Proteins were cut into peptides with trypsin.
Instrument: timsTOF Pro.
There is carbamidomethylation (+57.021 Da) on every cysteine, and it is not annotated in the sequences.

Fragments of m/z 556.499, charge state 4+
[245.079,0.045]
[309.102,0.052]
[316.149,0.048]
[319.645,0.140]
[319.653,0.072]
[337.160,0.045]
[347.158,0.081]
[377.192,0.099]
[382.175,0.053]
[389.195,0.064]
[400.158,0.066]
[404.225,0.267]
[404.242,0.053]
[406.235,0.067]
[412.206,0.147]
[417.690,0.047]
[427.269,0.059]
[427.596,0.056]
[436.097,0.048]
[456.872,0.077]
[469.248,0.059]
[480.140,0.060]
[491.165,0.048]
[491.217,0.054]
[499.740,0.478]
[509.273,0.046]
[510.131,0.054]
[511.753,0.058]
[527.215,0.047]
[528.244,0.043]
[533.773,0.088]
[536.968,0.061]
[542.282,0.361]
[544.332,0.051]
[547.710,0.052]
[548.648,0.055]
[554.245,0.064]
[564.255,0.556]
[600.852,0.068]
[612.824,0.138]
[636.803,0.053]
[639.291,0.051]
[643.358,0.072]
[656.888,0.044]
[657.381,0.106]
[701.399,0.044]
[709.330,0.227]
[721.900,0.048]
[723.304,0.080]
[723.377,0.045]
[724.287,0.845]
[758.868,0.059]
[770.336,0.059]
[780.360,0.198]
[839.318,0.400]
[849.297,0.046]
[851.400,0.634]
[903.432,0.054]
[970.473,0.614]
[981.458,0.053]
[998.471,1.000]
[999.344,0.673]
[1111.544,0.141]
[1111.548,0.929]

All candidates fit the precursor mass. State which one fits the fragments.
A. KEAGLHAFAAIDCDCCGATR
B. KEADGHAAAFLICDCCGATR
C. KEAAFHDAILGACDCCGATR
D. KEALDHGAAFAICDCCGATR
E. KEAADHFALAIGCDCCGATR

KEADGHAAAFLICDCCGATR, labeled B.

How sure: very high, 99%
Interpreted peaks:
319.65	b6^2+
337.16	internal GHAA
382.18	b8-NH3^2+
404.23	y4
417.69	b9-NH3^2+
436.10	internal CDC
491.17	y8-H2O^2+
491.22	b10-NH3^2+
499.74	b10^2+
547.71	y9-H2O^2+
564.26	y5
612.82	b12^2+
709.33	b7
724.29	y6
780.36	b8
839.32	y7
851.40	b9
970.47	a10
981.46	b10-NH3
998.47	b10
999.34	y8
1111.55	b11